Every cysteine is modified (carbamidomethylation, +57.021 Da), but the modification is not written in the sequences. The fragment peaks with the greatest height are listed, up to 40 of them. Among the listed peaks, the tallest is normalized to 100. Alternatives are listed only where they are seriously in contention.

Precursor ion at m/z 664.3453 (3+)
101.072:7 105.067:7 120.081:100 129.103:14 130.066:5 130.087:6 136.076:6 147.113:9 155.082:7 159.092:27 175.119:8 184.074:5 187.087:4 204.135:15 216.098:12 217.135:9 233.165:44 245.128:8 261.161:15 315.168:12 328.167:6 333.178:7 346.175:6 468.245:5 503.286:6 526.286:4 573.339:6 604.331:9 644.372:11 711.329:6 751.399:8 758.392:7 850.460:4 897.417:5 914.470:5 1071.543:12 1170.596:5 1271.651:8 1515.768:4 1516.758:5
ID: unknown

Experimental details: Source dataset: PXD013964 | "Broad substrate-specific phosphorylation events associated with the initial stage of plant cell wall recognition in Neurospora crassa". Source organism: Neurospora crassa. Experimental condition: strain: FGSC 2489; genotype: wild type; medium: Vogel's salts, pre-grown on 2% sucrose; treatment: D-xylose; dose: 2 mM; time: 2 minute. Proteolysis: trypsin. Instrument | Q Exactive.